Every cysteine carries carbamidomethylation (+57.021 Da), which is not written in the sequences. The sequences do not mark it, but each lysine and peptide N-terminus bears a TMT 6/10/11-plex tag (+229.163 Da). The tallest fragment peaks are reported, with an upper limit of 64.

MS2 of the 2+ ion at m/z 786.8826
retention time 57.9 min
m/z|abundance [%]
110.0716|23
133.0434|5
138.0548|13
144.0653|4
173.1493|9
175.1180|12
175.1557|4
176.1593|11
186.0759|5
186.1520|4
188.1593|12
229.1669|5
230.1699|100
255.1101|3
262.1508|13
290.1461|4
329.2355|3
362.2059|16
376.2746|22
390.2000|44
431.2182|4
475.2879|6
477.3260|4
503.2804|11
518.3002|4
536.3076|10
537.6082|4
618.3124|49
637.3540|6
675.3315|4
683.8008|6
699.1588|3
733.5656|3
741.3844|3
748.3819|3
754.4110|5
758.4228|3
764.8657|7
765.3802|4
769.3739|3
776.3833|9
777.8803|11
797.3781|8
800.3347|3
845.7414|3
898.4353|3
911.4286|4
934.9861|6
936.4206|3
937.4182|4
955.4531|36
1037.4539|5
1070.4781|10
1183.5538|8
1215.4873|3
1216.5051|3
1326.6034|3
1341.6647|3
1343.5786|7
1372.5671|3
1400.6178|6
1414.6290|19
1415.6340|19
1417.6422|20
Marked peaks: 376.2746 [y(1)+] | 536.3076 [y(2)+] | 637.3540 [y(3)+] | 797.3781 [y(4)+] | 898.4353 [y(5)+] | 955.4531 [y(6)+] | 1070.4781 [y(7)+] | 1183.5538 [y(8)+] | 390.2000 [b(1)+] | 503.2804 [b(2)+] | 618.3124 [b(3)+] | 675.3315 [b(4)+] | 776.3833 [b(5)+] | 936.4206 [b(6)+] | 1037.4539 [b(7)+] | 362.2059 [a(1)+] | 475.2879 [a(2)+] | 748.3819 [a(5)+] | 777.8803 [precursor-H2O++] | 133.0434 [imm. C(cam)] | 230.1699 [whole tag]
Suggested sequence: CIDGTCTCK (very high)
Modified residues: only the fixed ones
Molecular formula: C57[13C]8H111N15[15N]2O21S3
Calculated mass: 1571.7512 Da
Precursor mass error: -0.3 ppm
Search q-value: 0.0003
Species: Canis lupus
Order not fixed by the main ion series: none

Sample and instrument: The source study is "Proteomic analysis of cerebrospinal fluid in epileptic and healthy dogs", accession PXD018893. The analysed material came from Canis lupus familiaris. Sample details: material: cerebrospinal fluid. The protease used was trypsin. Which instrument? Q Exactive Plus.